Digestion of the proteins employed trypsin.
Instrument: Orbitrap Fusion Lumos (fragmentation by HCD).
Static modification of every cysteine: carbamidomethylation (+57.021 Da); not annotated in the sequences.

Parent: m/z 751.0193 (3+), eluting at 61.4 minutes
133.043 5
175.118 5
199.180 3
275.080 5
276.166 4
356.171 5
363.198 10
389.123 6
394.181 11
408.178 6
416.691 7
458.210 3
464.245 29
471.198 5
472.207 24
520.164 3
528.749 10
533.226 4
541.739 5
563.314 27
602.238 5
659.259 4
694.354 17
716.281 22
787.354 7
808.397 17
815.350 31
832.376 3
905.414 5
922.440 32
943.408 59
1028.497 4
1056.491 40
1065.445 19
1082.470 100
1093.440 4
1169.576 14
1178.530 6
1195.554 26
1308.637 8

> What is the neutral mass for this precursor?
Subtract 1.00728 from the m/z and multiply the result by 3: 2250.036 Da.

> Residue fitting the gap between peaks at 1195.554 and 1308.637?
The observed gap, 113.083, agrees with the residue mass of leucine or isoleucine (L/I), 113.084.

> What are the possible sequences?
AFHDMGGVQLICNNMVTSTR
Posterior probability: 0.99

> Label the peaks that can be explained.
133.043 C(cam) immonium | 175.118 y1 | 275.080 int. CN | 276.166 y2 | 356.171 b3 | 363.198 y3 | 389.123 int. CNN | 408.178 b8^2+ | 464.245 y4 | 471.198 b4 | 472.207 b9^2+ | 520.164 int. CNNM | 528.749 b10^2+ | 533.226 y9-NH3^2+ | 541.739 y9^2+ | 563.314 y5 | 602.238 b5 | 659.259 b6 | 694.354 y6 | 716.281 b7 | 787.354 a8 | 808.397 y7 | 815.350 b8 | 905.414 y8-NH3 | 922.440 y8 | 943.408 b9 | 1028.497 a10 | 1056.491 b10 | 1065.445 y9-NH3 | 1082.470 y9 | 1169.576 b11 | 1178.530 y10-NH3 | 1195.554 y10 | 1308.637 y11